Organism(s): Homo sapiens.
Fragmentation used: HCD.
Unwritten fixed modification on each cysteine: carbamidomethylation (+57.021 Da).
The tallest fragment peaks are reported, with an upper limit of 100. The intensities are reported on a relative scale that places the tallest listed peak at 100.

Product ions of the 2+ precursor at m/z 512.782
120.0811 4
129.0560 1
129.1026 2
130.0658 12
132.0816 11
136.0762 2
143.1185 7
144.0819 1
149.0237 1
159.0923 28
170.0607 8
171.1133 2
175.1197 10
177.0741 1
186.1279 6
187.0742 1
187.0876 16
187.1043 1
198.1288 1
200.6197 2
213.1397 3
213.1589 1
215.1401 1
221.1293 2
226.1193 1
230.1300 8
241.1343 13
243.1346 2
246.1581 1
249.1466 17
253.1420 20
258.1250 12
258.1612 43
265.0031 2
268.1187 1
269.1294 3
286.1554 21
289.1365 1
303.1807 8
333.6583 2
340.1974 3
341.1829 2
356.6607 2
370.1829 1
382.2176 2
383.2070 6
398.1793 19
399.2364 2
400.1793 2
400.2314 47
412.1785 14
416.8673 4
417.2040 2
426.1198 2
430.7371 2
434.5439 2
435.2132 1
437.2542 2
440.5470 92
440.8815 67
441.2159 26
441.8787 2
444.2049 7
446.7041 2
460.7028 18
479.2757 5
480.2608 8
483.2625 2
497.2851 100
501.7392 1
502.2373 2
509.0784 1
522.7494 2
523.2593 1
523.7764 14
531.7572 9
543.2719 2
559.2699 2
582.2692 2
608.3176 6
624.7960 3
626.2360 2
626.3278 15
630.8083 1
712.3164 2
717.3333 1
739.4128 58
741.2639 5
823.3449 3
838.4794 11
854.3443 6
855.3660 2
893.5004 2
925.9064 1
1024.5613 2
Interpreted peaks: 497.2851 = y5, 739.4128 = y7, 400.2314 = y4, 258.1612 = a2, 159.0923 = W immonium, 286.1554 = b2, 249.1466 = y5^2+, 626.3278 = y6, 838.4794 = y8, 175.1197 = y1, 480.2608 = y5-NH3, 303.1807 = y3, 383.2070 = y4-NH3, 608.3176 = y6-H2O, 1024.5613 = precursor, 243.1346 = int. LE, 200.6197 = y4^2+, 399.2364 = b3, 226.1193 = int. PGA, 215.1401 = int. LE-CO, 213.1589 = int. VL, 246.1581 = y2
Proposed sequence: WVLEPPGAR, probability 99%
Calculated mass: 1023.5502 Da; Explained intensity: 44%; Measured neutral mass: 1023.549 Da; Order taken from the database: none